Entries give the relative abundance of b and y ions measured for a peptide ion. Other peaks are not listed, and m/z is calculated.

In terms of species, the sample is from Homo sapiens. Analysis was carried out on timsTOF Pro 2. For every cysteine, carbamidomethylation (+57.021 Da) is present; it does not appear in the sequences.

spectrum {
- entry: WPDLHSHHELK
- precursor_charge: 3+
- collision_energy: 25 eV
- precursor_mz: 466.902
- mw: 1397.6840
mass/charge	Relative intensity	annotation
500.77	92	y8++
558.28	57	y9++
606.81	67	y10++
626.80	100	b10++
663.36	35	y5
750.39	18	y6
}

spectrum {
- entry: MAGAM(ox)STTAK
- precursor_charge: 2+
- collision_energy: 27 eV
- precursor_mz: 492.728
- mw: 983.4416
mass/charge	Relative intensity	annotation
203.08	36	b2
260.11	43	b3
319.20	52	y3
331.14	100	b4
420.25	25	y4
478.18	9	b5
507.28	68	y5
654.31	69	y6
666.26	9	b7
725.35	21	y7
782.37	94	y8
853.41	20	y9
}

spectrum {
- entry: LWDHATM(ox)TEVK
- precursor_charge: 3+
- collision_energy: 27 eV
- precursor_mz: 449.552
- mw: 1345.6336
mass/charge	Relative intensity	annotation
246.18	55	y2
312.16	100	y5++
375.22	55	y3
466.73	81	y8++
476.27	68	y4
486.72	68	b8++
524.24	96	y9++
552.26	35	b4
600.77	54	b10++
617.28	83	y10++
623.29	56	b5
623.31	33	y5
724.34	54	b6
724.35	40	y6
795.39	90	y7
932.45	32	y8
1047.48	14	y9
}